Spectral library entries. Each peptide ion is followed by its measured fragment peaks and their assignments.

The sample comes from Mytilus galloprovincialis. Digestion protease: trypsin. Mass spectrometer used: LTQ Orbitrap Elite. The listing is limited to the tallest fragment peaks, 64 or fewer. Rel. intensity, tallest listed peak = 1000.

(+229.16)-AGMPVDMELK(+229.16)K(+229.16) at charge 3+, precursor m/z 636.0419
{110.071, 142}
{120.081, 41}
{132.141, 42}
{136.076, 38}
{141.102, 21}
{143.118, 20}
{159.092, 27}
{159.134, 20}
{169.134, 33}
{173.150, 22}
{175.156, 28}
{188.160, 32}
{230.170, 520} (tag ion)
{248.181, 30}
{251.248, 733}
{255.261, 834}
{261.269, 1000}
{273.212, 58} (a1)
{301.208, 36} (b1)
{312.156, 34}
{330.271, 28}
{349.245, 59}
{351.312, 33}
{358.230, 91} (b2)
{376.276, 185} (y1)
{433.299, 25}
{461.274, 63} (a3)
{489.270, 182} (b3)
{489.360, 20}
{548.326, 22}
{576.407, 37}
{657.396, 30} (a5)
{685.391, 22} (b5)
{733.532, 32} (y2)
{791.416, 19}
{800.418, 120} (b6)
{932.542, 22}
{948.580, 36}
{950.573, 36}
{952.587, 27}
{1013.511, 21}
{1049.604, 103}
{1051.615, 21}
{1060.496, 46} (b8)
{1113.606, 41}
{1114.609, 202}
{1156.237, 23}
{1221.724, 29} (y6)
{1260.725, 27}
{1261.722, 118}
{1388.718, 20}
{1417.831, 51}
{1448.790, 22}
{1520.824, 32}
{1589.859, 73}
{1591.844, 46}
{1592.855, 67}
{1594.867, 81}
{1597.857, 36}
{1649.389, 26}
{1692.437, 25}
{1728.779, 24}
{1749.990, 106}
{1775.409, 23}
Certainty: high

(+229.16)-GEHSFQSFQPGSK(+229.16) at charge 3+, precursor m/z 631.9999
{101.070, 110} (imm Q)
{110.071, 143} (imm H)
{120.081, 267} (imm F)
{136.075, 52}
{165.102, 36}
{173.149, 41}
{176.159, 37}
{207.113, 69}
{209.091, 33}
{216.098, 27}
{230.170, 473} (tag ion)
{248.180, 33}
{251.247, 604}
{257.255, 651}
{259.275, 927}
{301.244, 140}
{329.238, 129}
{330.270, 28}
{345.155, 32} (int. SFQ-H2O)
{363.166, 27} (int. SFQ)
{376.276, 239} (y1)
{388.239, 42} (a2)
{400.276, 34}
{416.233, 191} (b2)
{457.296, 33}
{463.307, 116} (y2)
{477.324, 91}
{520.329, 344} (y3)
{525.300, 77} (a3)
{544.330, 71}
{553.293, 213} (b3)
{599.372, 32} (y4-H2O)
{606.364, 61}
{612.331, 74} (a4)
{616.377, 32}
{617.382, 1000} (y4)
{622.314, 74} (b4-H2O)
{640.324, 280} (b4)
{719.442, 48}
{728.413, 142} (y5-NH3)
{759.402, 147} (a5)
{769.382, 46} (b5-H2O)
{786.457, 87}
{787.395, 242} (b5)
{863.504, 83}
{887.452, 44} (a6)
{910.052, 28}
{915.450, 71} (b6)
{933.536, 39}
{934.540, 264}
{984.473, 118} (b7-H2O)
{1002.475, 40} (b7)
{1033.603, 78}
{1052.463, 31}
{1097.061, 29}
{1104.643, 240}
{1106.649, 595}
{1108.653, 132}
{1121.547, 93}
{1262.768, 165}
{1420.815, 29}
{1434.068, 40}
{1700.556, 32}
{1849.583, 37}
Certainty: high

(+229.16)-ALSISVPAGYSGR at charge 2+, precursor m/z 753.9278
{110.071, 78}
{120.081, 48}
{136.076, 91} (imm Y)
{158.092, 48} (y1-NH3)
{169.098, 23}
{169.134, 28}
{173.150, 26}
{175.119, 62} (y1)
{176.160, 23}
{188.160, 27}
{193.098, 21}
{226.118, 72} (int. PAG)
{230.170, 397} (tag ion)
{248.182, 39}
{253.242, 365}
{255.249, 36}
{257.255, 447}
{259.262, 39}
{259.274, 469}
{261.269, 545}
{270.146, 24}
{273.213, 122} (a1)
{301.208, 183} (b1)
{302.148, 32} (y3-NH3)
{361.188, 51}
{376.276, 32}
{386.296, 56} (a2)
{389.183, 33} (int. PAGY)
{414.291, 98} (b2)
{473.331, 24} (a3)
{476.215, 23} (int. PAGYS)
{501.324, 154} (b3)
{522.234, 31} (y5-NH3)
{586.415, 46} (a4)
{596.399, 25} (b4-H2O)
{614.409, 84} (b4)
{644.311, 22}
{647.317, 37}
{657.452, 20}
{673.446, 27} (a5)
{683.431, 81} (b5-H2O)
{690.320, 168} (y7-NH3)
{701.439, 278} (b5)
{707.347, 198} (y7)
{741.749, 22}
{772.515, 34} (a6)
{782.498, 58} (b6-H2O)
{800.507, 136} (b6)
{893.448, 195} (y9)
{954.351, 24}
{1006.529, 68} (y10)
{1025.617, 23} (b9)
{1093.563, 258} (y11)
{1206.645, 212} (y12)
{1243.244, 21}
{1259.260, 21}
{1277.684, 136}
{1320.731, 22}
{1331.698, 87}
{1334.715, 43}
{1348.723, 193}
{1349.721, 1000}
{1351.732, 183}
{1440.965, 21}
Certainty: high